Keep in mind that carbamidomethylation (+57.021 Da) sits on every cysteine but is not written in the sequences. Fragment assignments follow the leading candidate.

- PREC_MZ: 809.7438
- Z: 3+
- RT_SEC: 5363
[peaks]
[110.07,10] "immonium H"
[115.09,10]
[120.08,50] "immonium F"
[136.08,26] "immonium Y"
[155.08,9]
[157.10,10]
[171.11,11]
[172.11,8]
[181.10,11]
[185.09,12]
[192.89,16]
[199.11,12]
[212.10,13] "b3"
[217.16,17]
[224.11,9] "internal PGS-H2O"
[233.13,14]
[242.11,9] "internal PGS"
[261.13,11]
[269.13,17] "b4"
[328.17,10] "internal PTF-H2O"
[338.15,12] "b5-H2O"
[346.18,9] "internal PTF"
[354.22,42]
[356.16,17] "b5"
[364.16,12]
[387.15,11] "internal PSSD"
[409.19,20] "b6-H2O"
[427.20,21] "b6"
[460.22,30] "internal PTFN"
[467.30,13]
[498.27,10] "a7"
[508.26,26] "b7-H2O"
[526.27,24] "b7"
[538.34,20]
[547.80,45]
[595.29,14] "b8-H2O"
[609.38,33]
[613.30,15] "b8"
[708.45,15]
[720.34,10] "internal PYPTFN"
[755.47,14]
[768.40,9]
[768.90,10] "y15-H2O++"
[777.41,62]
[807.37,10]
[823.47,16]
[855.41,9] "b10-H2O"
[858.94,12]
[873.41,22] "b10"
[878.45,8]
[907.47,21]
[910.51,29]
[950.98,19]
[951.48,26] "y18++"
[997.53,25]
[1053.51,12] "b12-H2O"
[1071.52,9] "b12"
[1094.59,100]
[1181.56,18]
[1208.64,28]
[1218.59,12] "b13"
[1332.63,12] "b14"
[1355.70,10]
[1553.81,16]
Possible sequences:
#1 GGPGSAVSPYPTFNPSSDVAALHKA - 90%
PTMs: none
Formula: C108H163N29O35
Calculated mass: 2426.1866 Da

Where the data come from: Organism of origin: Homo sapiens. Fragmentation = HCD.